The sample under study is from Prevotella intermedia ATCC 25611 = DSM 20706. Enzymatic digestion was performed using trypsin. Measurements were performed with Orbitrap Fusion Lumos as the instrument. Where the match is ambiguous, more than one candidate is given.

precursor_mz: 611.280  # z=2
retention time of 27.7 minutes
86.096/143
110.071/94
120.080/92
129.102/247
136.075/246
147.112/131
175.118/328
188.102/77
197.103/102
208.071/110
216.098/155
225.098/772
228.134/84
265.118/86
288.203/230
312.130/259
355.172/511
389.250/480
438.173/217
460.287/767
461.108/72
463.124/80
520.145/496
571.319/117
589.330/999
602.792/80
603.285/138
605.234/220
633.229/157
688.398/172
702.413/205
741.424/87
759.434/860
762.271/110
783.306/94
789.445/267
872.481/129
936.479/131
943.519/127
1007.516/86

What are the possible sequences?
1. SHSC(triox)GLEATLR (confidence 90%)

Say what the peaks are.
175.118 -> y1, 288.203 -> y2, 389.250 -> y3, 460.287 -> y4, 589.330 -> y5, 702.413 -> y6, 759.434 -> y7, 225.098 -> b2, 312.130 -> b3, 463.124 -> b4, 520.145 -> b5, 633.229 -> b6, 762.271 -> b7, 571.319 -> y5-H2O, 741.424 -> y7-H2O, 197.103 -> a2, 605.234 -> a6, 86.096 -> imm L/I, 110.071 -> imm H

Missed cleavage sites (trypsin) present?
Count: 0.

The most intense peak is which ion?
m/z 589.330: y5, the last 5 residues (EATLR), charge 1+.